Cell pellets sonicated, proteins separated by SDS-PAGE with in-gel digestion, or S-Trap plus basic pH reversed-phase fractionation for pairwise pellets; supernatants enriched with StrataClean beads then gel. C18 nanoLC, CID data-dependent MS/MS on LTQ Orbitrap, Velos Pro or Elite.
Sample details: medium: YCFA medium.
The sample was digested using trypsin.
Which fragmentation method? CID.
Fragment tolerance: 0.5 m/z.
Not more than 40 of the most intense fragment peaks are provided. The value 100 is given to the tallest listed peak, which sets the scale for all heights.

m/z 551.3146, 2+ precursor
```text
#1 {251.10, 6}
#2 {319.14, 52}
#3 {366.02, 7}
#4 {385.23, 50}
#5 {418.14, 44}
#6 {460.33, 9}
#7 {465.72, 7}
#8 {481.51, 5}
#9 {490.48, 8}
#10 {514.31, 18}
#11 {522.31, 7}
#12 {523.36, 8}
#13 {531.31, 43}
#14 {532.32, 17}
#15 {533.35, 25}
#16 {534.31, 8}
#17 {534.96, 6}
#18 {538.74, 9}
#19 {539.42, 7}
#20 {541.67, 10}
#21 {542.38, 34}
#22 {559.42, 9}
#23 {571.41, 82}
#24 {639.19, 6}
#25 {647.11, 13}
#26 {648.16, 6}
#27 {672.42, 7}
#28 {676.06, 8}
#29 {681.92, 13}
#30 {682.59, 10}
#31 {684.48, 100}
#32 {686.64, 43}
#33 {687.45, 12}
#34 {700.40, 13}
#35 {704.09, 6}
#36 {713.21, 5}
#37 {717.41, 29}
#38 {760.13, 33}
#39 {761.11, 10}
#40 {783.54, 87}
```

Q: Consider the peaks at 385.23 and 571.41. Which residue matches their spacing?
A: The gap comes to 186.18. The residue that fits is tryptophan (W), residue mass 186.08.

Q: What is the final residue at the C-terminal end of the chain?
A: Arginine, written R.

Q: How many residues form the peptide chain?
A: Residues: 9.

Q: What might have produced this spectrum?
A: NGFVLWPLR
Confidence in the match: firm, 99%
Other possibilities: nothing close

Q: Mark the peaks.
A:
  684.48 y5
  783.54 y6
  571.41 y4
  319.14 b3
  385.23 y3
  418.14 b4
  531.31 b5
  542.38 precursor-H2O++
  717.41 b6
  514.31 b5-NH3
  532.32 b5 M+1
  700.40 b6-NH3
  465.72 y7++

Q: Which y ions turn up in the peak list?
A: y3, y4, y5, y6 and y7.

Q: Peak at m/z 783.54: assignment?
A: m/z 783.54 represents y6, namely the last 6 residues (VLWPLR), charge 1+.

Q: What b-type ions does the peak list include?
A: b3, b4, b5 and b6.

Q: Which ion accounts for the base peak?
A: The identity of the m/z 684.48 peak is y5: the last 5 residues (LWPLR), charge 1+.